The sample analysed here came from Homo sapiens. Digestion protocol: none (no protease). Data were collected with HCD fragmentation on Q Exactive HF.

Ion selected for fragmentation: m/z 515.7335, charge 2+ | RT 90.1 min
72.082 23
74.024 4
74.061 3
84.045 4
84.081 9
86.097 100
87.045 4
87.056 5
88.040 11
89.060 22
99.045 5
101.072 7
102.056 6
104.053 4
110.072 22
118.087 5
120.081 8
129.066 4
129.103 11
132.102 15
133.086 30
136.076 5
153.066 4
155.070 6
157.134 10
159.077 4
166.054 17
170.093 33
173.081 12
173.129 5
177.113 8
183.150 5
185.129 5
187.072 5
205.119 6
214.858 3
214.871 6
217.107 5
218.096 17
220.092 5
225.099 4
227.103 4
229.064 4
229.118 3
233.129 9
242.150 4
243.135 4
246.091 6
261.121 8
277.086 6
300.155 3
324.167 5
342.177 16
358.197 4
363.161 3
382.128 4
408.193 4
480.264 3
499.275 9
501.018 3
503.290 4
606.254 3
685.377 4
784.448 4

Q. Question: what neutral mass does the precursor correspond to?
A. The calculation (m/z − 1.00728) × 2 returns 1029.452 Da.

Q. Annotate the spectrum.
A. 166.05 y1 +M[Oxidation], 382.13 y3 +SE, 129.07 b2 +GA, 242.15 b3 +L, 277.09 y2-H2O, 101.07 a2, 408.19 internal-PYF, 84.05 immonium E-H2O, 86.10 immonium L/I, 102.06 immonium E, 104.05 immonium M, 120.08 immonium F, 136.08 immonium Y

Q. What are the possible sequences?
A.
* GALPYFSEM[Oxidation], probability 0.90

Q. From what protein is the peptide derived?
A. Integrator complex subunit 11 (INTS11, Q5TA45), residues 75 to 83.